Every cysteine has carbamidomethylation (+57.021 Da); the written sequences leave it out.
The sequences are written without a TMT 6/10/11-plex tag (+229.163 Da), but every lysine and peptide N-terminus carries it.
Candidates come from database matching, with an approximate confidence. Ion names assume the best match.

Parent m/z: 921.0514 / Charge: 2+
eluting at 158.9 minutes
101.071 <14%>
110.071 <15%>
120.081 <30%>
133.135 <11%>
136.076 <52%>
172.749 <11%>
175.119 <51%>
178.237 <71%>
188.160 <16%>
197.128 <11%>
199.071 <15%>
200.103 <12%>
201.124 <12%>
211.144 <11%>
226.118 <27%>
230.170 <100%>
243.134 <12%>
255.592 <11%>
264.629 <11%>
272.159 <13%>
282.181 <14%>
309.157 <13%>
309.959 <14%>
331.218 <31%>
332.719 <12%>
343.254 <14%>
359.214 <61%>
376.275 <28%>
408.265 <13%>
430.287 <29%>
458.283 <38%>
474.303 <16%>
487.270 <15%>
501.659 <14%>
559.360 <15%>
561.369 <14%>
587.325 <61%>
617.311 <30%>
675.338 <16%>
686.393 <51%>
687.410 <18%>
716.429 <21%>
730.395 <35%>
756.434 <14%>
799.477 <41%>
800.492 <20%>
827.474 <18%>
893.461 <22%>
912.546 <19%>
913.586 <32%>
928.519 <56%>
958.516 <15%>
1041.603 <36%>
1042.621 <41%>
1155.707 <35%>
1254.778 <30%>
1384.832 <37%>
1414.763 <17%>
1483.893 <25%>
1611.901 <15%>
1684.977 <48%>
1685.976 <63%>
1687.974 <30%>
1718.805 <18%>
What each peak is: 175.119 is y1 +R, 559.360 is y5, 687.410 is y6 +Q, 800.492 is y7 +I, 913.586 is y8 +I, 1042.621 is y9 +E, 1155.707 is y10 +L, 1254.778 is y11 +V, 359.214 is b1 +E, 458.283 is b2 +V, 587.325 is b3 +E, 686.393 is b4 +V, 799.477 is b5 +L, 928.519 is b6 +E, 1041.603 is b7 +I, 331.218 is a1, 430.287 is a2, 912.546 is p-NH3++, 272.159 is ATV internal, 101.071 is immonium Q, 230.170 is intact tag
Candidates, best first:
1. EVEVLEIIQATVIR - 0.99
PTMs: only the fixed ones | Elemental formula: C80[13C]4H146N19[15N]O25 | Theoretical neutral mass: 1840.0873 Da | Share of listed intensity explained: 46% | Cleavages seen: 10 of 13 | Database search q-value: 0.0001 | Neutral mass: 1840.088 Da | Order taken from the database: A10-I13

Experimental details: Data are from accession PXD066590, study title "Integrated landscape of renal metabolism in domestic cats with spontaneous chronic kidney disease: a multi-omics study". Species sampled: Felis catus. Recorded for this sample: material: kidney medulla. Enzymatic digestion was performed using trypsin. MS/MS acquired on Orbitrap Fusion Lumos.